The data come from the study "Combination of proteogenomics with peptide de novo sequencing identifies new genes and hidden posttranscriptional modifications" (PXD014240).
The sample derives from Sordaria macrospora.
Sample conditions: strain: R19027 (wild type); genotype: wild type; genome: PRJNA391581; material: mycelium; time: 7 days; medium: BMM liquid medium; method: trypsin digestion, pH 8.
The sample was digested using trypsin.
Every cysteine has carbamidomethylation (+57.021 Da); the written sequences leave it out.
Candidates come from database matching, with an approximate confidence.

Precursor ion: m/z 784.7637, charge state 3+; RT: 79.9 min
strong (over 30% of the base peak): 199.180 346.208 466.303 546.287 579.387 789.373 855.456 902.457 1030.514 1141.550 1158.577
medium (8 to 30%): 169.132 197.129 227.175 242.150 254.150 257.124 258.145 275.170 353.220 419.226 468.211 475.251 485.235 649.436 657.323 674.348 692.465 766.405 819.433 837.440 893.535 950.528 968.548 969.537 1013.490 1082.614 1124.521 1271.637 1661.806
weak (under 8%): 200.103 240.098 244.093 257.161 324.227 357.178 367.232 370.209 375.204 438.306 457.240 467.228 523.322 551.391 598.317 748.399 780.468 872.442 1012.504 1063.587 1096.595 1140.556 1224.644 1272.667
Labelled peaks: 275.170 -> y2 +QK, 346.208 -> y3 +A, 475.251 -> y4 +E, 546.287 -> y5 +A, 674.348 -> y6 +Q, 789.373 -> y7 +D, 902.457 -> y8 +L, 1030.514 -> y9 +Q, 1158.577 -> y10 +Q, 227.175 -> b2 +IL, 324.227 -> b3 +P, 579.387 -> b6 +VGV, 692.465 -> b7 +L, 257.161 -> y2-H2O, 258.145 -> y2-NH3, 457.240 -> y4-H2O, 657.323 -> y6-NH3, 1012.504 -> y9-H2O, 1013.490 -> y9-NH3, 1140.556 -> y10-H2O, 1141.550 -> y10-NH3, 199.180 -> a2, 551.391 -> a6, 169.132 -> int PV-CO, 197.129 -> int PV, 200.103 -> int QA, 242.150 -> int LQ, 244.093 -> int DQ, 254.150 -> int PVG, 257.124 -> int QQ, 353.220 -> int PVGV, 357.178 -> int QLD, 367.232 -> int LPVG, 370.209 -> int LQQ, 466.303 -> int PVGVL, 485.235 -> int QQLD, 523.322 -> int PVGVLG
First choice: ILPVGVLGSSSALQQLDQAEAQK
Match confidence: 0.99
Chemical formula: C102H174N28O35 | Mass error: -0.2 ppm | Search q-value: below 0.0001 | Protein match: RRP9 protein (SMACR_04054, A0A8S8ZU40) | Location: 491-513 | Species: Sordaria macrospora | Precursor neutral mass: 2351.269 Da | Order not fixed by the main ion series: V4-V6, G8-L13, Q22-K23